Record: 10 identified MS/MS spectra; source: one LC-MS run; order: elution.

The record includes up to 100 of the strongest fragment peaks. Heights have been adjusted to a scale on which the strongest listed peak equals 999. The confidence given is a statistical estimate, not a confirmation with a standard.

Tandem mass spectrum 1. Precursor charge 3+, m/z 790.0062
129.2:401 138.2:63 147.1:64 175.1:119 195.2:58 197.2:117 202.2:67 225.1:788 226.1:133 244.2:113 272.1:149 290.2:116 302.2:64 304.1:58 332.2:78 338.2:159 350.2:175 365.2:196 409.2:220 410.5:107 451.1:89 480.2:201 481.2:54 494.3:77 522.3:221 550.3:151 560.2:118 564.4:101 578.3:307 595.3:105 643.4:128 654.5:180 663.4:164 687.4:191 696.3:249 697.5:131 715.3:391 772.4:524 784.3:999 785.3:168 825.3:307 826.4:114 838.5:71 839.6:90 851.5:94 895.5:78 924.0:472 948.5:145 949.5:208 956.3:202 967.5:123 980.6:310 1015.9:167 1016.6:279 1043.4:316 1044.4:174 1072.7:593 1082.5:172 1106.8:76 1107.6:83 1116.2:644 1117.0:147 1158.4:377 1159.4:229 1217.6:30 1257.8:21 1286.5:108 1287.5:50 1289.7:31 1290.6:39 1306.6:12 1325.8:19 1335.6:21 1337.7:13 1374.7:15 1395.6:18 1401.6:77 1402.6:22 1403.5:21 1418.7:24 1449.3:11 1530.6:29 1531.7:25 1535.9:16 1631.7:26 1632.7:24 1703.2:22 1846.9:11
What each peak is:
mz,ion
175.1,y1
197.2,a2
225.1,b2
244.2,y2-H2O
290.2,b6^2
338.2,b3
365.2,y3
409.2,b4
480.2,y4
481.2,y4+i
494.3,a5
522.3,b5
595.3,y5
654.5,b13-H2O^2
663.4,b13^2
696.3,y6
697.5,y6+i
715.3,y20^3
772.4,b15^2
784.3,prec-H2O^3
825.3,y7
826.4,y7+i
838.5,b9
895.5,y16^2
924.0,y17^2
949.5,b10-H2O
956.3,y8
967.5,b10
980.6,y18^2
1015.9,y19^2
1043.4,y9
1044.4,y9+i
1072.7,y20^2
1082.5,b11
1116.2,y21^2
1158.4,y10
1159.4,y10+i
1286.5,y11
1287.5,y11+i
1401.6,y12
1402.6,y12+i
1530.6,y13
1531.7,y13+i
1631.7,y14
1632.7,y14+i
Proposed peptide: HSLALGSATEDKDSMETDDCSR
Assignment confidence: 90%
Observed mass: 2366.997 Da

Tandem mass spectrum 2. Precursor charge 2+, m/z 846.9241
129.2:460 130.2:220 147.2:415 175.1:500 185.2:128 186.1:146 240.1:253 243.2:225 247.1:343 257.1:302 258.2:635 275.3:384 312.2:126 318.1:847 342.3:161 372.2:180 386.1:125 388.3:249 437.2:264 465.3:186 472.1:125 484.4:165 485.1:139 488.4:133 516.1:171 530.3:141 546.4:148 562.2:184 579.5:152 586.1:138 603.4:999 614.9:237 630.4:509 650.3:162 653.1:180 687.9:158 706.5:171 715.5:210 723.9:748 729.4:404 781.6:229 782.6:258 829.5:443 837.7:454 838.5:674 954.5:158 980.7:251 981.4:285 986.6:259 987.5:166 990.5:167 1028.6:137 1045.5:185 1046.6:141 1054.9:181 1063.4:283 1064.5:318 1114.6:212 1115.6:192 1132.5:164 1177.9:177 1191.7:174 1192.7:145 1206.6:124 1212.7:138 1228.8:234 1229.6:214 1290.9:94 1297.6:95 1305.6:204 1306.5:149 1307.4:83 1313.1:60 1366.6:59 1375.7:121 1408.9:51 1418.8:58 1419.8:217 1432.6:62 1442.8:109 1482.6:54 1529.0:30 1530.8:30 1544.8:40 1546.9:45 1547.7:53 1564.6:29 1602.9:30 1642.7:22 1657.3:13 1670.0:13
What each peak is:
mz,ion
129.2,y1-H2O
147.2,y1
247.1,b2
257.1,y2-H2O
258.2,y2-NH3
275.3,y2
318.1,b3
388.3,y3
437.2,a4
465.3,b4
562.2,b5-NH3
614.9,y10^2
630.4,y5
723.9,y12^2
729.4,y6
781.6,y13^2
837.7,prec-H2O^2
986.6,y8
987.5,y8+i
1045.5,b9-H2O
1046.6,b9-H2O+i
1063.4,b9
1114.6,y9
1228.8,y10
1229.6,y10+i
1305.6,b11
1306.5,b11+i
1375.7,y11
1418.8,b12
1544.8,y13-NH3
1546.9,b13
Proposed peptide: MDAFNQEKVNQIQK
Assignment confidence: 99%
Calculated mass: 1691.8301 Da | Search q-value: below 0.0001 | Observed mass: 1691.834 Da

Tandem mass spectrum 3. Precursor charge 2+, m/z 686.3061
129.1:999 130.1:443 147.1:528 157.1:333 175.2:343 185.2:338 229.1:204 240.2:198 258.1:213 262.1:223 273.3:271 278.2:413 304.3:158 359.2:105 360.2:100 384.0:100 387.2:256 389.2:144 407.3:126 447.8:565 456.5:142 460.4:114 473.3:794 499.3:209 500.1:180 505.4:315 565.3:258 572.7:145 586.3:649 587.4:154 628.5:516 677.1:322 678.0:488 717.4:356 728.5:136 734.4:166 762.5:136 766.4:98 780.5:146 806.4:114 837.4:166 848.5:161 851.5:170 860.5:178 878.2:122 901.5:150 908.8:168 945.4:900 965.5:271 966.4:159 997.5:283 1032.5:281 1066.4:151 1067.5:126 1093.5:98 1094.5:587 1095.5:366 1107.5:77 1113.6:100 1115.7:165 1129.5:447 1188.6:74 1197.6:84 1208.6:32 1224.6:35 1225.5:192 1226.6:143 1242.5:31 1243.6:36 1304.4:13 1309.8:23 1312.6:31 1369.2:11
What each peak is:
mz,ion
129.1,a1 or y1-H2O
147.1,y1
278.2,y2
359.2,a3
387.2,b3
389.2,y3-H2O
407.3,y3
677.1,prec-H2O^2
734.4,b6
837.4,b7
965.5,b8
966.4,b8+i
1066.4,a9
1094.5,b9
1095.5,b9+i
1197.6,y10-H2O or a10
1208.6,b10-NH3
1225.5,b10
1226.6,b10+i
Proposed peptide: RDDLSFCQEMK
Assignment confidence: 90%
Observed mass: 1370.598 Da

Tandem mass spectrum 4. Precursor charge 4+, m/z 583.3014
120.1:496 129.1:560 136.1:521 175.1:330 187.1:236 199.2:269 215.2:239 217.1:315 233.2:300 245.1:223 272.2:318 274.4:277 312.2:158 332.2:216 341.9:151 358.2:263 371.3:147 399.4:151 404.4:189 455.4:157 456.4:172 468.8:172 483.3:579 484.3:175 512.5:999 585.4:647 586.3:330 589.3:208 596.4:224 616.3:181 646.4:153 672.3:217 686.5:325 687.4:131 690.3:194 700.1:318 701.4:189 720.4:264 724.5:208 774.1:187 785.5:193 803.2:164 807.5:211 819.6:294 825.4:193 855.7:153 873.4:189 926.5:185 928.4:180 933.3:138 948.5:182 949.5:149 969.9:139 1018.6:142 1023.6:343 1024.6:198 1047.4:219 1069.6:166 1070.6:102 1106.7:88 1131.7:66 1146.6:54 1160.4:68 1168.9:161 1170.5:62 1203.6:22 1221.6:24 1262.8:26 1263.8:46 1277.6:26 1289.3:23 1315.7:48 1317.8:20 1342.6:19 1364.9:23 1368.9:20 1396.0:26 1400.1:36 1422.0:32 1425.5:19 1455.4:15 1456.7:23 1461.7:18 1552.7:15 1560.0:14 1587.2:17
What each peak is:
mz,ion
120.1,immonium F
175.1,y1
187.1,b3^2
217.1,a2
245.1,b2
272.2,y2
483.3,y4
484.3,y4+i
512.5,y9^2
589.3,b5
596.4,y5
672.3,b6-H2O
690.3,b6
700.1,y12^2
724.5,y6
807.5,y7-H2O
825.4,y7
926.5,y8
1023.6,y9
1024.6,y9+i
1047.4,b9
1069.6,b19-H2O^2
1160.4,b10
Proposed peptide: DEKTDTLEDLFPTTKIPNPR
Assignment confidence: 99%
Calculated mass: 2329.1802 Da | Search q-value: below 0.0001 | Observed mass: 2329.176 Da

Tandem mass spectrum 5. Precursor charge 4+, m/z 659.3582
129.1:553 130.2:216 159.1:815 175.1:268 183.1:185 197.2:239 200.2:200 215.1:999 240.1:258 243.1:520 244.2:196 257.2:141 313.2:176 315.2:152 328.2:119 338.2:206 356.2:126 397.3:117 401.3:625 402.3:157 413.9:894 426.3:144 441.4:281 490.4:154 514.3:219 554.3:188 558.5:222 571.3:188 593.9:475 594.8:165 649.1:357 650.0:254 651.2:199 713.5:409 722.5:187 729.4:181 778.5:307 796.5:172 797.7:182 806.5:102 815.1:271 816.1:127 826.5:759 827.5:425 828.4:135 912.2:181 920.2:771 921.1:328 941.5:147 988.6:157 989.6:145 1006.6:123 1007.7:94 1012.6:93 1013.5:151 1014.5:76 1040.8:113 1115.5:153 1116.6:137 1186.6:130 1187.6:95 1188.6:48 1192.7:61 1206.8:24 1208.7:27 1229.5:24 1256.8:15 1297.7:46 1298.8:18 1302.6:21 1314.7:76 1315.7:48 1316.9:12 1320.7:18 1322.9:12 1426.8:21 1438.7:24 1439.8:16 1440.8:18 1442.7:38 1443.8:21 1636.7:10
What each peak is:
mz,ion
159.1,immonium W
175.1,y1
215.1,a2
243.1,b2
328.2,a3
338.2,b3-H2O
356.2,b3
401.3,y3
402.3,y3+i
413.9,y7^2
514.3,y4
558.5,y10^2
593.9,y11^2
729.4,y6
778.5,b7-H2O
796.5,b7
815.1,y14^2
826.5,y7
827.5,y7+i
920.2,y16^2
941.5,y8
1006.6,b9
1007.7,b9+i
1012.6,y9
1040.8,y18^2
1115.5,y10
1116.6,y10+i
1186.6,y11
1187.6,y11+i
1192.7,b10
1297.7,y12-NH3
1298.8,y12-NH3+i
1314.7,y12
1315.7,y12+i
1442.7,y13
1443.8,y13+i
Proposed peptide: ELLAQKLPLWQQACADPSKIPER
Assignment confidence: 90%
Observed mass: 2633.404 Da

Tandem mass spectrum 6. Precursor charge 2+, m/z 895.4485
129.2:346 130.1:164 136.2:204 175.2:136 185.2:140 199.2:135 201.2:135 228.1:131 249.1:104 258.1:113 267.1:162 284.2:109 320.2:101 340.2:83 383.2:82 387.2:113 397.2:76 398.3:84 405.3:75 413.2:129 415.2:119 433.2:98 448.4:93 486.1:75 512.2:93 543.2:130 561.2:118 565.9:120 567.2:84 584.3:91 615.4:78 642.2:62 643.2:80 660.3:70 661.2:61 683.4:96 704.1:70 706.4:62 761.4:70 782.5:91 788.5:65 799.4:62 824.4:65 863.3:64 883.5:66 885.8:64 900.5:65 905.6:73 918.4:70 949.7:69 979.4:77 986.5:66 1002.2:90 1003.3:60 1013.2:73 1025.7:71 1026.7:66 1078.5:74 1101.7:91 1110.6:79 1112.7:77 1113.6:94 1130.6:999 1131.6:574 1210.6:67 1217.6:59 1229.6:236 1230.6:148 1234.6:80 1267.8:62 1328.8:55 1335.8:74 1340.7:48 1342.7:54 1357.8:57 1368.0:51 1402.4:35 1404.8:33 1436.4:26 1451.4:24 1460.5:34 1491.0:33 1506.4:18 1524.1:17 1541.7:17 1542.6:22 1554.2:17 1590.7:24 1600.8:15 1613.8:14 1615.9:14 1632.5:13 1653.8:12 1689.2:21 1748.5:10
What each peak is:
mz,ion
129.2,y1-H2O
320.2,b3
405.3,a4
415.2,b4-H2O
433.2,b4
448.4,y4
543.2,b5-H2O
561.2,b5
565.9,y10^2
615.4,y11^2
642.2,b6-H2O
643.2,b6-NH3
1113.6,y10-NH3 or b10-NH3
1130.6,y10
1131.6,y10+i
1229.6,y11
1230.6,y11+i
1340.7,y12-NH3
1342.7,b12
1357.8,y12
Proposed peptide: ECSLQVPEDELVSTLK
Assignment confidence: 90%
Observed mass: 1788.882 Da

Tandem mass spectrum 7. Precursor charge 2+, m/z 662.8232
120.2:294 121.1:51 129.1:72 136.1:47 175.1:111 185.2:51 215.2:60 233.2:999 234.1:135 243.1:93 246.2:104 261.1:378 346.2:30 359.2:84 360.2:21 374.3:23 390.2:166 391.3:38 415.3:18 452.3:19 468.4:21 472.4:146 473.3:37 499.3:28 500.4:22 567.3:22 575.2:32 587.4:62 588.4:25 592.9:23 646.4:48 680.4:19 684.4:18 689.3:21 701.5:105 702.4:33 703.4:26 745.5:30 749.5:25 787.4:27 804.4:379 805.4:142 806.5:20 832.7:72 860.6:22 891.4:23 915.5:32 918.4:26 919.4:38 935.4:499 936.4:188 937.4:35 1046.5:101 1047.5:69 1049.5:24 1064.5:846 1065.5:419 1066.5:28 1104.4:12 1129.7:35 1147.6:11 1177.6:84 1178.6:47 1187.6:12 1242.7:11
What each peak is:
mz,ion
175.1,y1
233.2,a2
243.1,b2-H2O
246.2,y2
261.1,b2
359.2,y3
360.2,y3+i
390.2,b3
391.3,b3+i
468.4,y8^2
472.4,y4
473.3,y4+i
587.4,y5
588.4,y5+i
701.5,y6
702.4,y6+i
787.4,y7-NH3
804.4,y7
805.4,y7+i
918.4,y8-NH3
935.4,y8
936.4,y8+i
1046.5,y9-H2O
1064.5,y9
1065.5,y9+i
1177.6,y10
1178.6,y10+i
Proposed peptide: FLEMCNDLLAR
Assignment confidence: 90%
Observed mass: 1323.632 Da

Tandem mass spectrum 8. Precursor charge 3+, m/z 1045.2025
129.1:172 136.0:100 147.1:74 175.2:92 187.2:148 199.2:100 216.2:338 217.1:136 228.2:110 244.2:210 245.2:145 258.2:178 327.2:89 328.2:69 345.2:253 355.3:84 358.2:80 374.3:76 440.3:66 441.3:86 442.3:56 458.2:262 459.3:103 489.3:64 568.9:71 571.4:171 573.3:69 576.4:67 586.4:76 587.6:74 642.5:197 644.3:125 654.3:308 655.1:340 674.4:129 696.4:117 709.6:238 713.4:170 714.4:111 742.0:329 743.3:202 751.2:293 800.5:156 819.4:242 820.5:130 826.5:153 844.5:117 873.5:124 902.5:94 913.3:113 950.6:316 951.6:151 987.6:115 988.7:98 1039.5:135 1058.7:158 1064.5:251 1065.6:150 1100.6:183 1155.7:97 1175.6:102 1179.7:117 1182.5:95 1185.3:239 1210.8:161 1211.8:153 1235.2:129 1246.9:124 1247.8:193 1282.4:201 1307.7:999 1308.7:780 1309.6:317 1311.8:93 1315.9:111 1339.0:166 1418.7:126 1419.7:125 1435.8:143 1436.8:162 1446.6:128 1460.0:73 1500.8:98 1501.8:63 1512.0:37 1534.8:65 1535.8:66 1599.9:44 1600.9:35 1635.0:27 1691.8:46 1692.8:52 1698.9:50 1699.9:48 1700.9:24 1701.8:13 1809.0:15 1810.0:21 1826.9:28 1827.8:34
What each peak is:
mz,ion
129.1,y1-H2O
147.1,y1
187.2,y3^2
199.2,b2-NH3
216.2,b2
244.2,y2
327.2,b3-H2O
345.2,b3
355.3,y3-H2O
440.3,b4-H2O
441.3,b4-NH3
458.2,b4
459.3,b4+i
571.4,b5
642.5,b6
654.3,y12^2
696.4,b7-NH3
713.4,b7
742.0,b14-H2O^2
751.2,b14^2
800.5,b15^2
819.4,y8
820.5,y8+i
826.5,b8
950.6,y9
951.6,y9+i
1039.5,prec-H2O^3
1179.7,b11-H2O
1246.9,y23^2
1282.4,y24^2
1307.7,y12
1308.7,y12+i
1339.0,y25^2
1435.8,y13
1436.8,b27-H2O^2
1460.0,y27^2
1500.8,b14
1501.8,b14+i
1534.8,y14
1535.8,y14+i
1599.9,b15
1600.9,b15+i
1698.9,b16
1699.9,b16+i
1809.0,b17-H2O
1810.0,b17-NH3
1826.9,b17
1827.8,b17+i
Proposed peptide: NTEILAALKENSSEVVQPFLMGCGTKEPK
Assignment confidence: 90%
Observed mass: 3132.586 Da

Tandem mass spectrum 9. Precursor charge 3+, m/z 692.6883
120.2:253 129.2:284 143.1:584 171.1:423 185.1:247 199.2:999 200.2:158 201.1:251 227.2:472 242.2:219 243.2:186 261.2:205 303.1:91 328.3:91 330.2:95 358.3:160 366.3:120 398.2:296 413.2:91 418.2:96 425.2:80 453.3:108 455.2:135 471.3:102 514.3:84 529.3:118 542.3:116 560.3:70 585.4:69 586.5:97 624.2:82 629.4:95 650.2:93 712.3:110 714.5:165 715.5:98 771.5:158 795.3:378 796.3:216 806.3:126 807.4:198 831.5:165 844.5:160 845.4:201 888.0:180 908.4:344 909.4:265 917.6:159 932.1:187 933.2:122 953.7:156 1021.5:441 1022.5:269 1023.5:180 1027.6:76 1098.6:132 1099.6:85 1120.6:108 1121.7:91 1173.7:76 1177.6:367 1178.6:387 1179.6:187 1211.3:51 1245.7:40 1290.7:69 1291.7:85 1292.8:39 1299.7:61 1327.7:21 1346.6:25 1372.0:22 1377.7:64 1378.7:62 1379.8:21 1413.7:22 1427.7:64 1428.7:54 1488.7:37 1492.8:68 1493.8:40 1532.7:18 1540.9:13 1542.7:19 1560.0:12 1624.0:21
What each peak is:
mz,ion
129.2,y1-H2O
199.2,a2
227.2,b2
261.2,y2
328.3,a3
398.2,y3
453.3,b4-H2O
471.3,b4
529.3,y4
795.3,y6
796.3,y6+i
908.4,y7
1021.5,y8
1022.5,y8+i
1027.6,a10
1120.6,y9
1121.7,y9+i
1177.6,y10
1290.7,y11
1377.7,y12
1378.7,y12+i
1492.8,y13
1493.8,y13+i
Proposed peptide: ILEDLDSLGVLICYMHNK
Assignment confidence: 90%
Observed mass: 2075.043 Da

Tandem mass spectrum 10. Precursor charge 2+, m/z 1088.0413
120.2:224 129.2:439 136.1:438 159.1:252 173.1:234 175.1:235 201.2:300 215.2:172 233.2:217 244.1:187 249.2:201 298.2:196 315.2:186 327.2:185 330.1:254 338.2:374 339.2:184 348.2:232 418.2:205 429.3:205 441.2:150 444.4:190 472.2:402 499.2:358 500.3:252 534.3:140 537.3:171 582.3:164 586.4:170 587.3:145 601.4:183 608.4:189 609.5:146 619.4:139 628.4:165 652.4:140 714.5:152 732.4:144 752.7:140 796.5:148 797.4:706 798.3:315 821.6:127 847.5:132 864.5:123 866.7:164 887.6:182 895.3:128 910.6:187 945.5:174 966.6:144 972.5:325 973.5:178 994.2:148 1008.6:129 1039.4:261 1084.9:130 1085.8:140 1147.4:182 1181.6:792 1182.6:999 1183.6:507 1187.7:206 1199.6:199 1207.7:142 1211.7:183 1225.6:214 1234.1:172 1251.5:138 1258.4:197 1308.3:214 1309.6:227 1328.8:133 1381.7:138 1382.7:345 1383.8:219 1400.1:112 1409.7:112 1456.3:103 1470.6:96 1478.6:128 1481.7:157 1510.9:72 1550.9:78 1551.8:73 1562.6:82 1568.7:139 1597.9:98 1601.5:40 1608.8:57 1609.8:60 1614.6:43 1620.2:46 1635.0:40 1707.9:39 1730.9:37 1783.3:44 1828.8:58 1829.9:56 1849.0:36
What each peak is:
mz,ion
136.1,immonium Y
173.1,a2
175.1,y1
201.2,b2
330.1,b3-H2O
338.2,y2
348.2,b3
608.4,b5
966.6,a9
1181.6,y10
1381.7,y12
1409.7,b13
1478.6,b14-H2O
1550.9,y14-NH3
1551.8,y14-NH3+i
1609.8,b15
1730.9,y15
Proposed peptide: SIFPYSVSLPQSCSILDYR
Assignment confidence: 90%
Observed mass: 2174.068 Da

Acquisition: Organism of origin: Homo sapiens. The sample: strain: HEK; material: cell lysate; extract: GFP-Trap immunoprecipitation, on-bead trypsin/LysC digest; time: 2 days after transfection. Enzymatic digestion was performed using trypsin. Instrument: Orbitrap Fusion; fragmentation: HCD. MS2 resolution: low (0.5 m/z tolerance).